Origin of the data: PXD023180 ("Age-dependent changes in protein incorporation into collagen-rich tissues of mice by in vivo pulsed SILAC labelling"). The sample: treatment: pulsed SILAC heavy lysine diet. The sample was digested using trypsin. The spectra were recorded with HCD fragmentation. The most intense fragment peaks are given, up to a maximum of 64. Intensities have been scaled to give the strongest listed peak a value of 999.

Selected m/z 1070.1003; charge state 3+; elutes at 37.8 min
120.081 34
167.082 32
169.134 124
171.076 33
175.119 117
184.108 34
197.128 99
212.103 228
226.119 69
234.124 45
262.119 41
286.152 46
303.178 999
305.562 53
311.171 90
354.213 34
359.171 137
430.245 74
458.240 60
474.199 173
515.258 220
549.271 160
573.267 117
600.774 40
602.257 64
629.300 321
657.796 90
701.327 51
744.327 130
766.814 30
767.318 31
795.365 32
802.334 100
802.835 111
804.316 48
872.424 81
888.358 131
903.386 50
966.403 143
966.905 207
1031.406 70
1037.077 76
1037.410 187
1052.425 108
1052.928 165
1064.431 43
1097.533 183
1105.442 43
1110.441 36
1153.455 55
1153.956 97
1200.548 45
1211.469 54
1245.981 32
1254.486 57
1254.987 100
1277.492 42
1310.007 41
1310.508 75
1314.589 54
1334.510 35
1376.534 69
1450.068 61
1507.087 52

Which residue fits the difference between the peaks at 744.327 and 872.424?
Delta = 128.097; match: lysine (K) (residue mass 128.095).

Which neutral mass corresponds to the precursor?
The calculation (m/z − 1.00728) × 3 returns 3207.279 Da.

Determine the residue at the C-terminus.
Arginine, symbol R.

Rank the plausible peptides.
VPNFDQSDSDGDGVGDACDNCPQKDNPDQR
How sure: near certain
Also possible: none found

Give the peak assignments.
120.08 = imm(F) | 169.13 = a2 | 175.12 = y1 | 184.11 = int. PN-28 | 197.13 = b2 | 212.10 = int. PN | 226.12 = int. PQ | 234.12 = int. NF-28 | 262.12 = int. NF | 286.15 = y2-17 | 303.18 = y2 | 311.17 = b3 | 354.21 = int. PQK | 359.17 = int. PNF | 430.25 = a4 | 458.24 = b4 | 474.20 = int. PNFD | 515.26 = y4 | 549.27 = y9^2+ | 573.27 = b5 | 600.77 = y10^2+ | 602.26 = int. PNFDQ | 629.30 = y5 | 657.80 = y11^2+ | 701.33 = b6 | 744.33 = y6 | 766.81 = y13^2+ | 767.32 = y13^2+ iso1 | 802.33 = y14^2+ | 802.84 = y14^2+ iso1 | 872.42 = y7 | 888.36 = y16^2+ | 903.39 = b8 | 966.40 = y18^2+ | 966.91 = y18^2+ iso1 | 1037.08 = y29^3+ | 1037.41 = y29^3+ iso1 | 1052.43 = y20^2+ | 1052.93 = y20^2+ iso1 | 1064.43 = prec-17^3+ | 1097.53 = y9 | 1105.44 = b10 | 1153.46 = y22^2+ | 1153.96 = y22^2+ iso1 | 1200.55 = y10 | 1245.98 = y24-17^2+ | 1254.49 = y24^2+ | 1254.99 = y24^2+ iso1 | 1277.49 = b12 | 1310.01 = y25-17^2+ | 1310.51 = y25-17^2+ iso1 | 1314.59 = y11 | 1334.51 = b13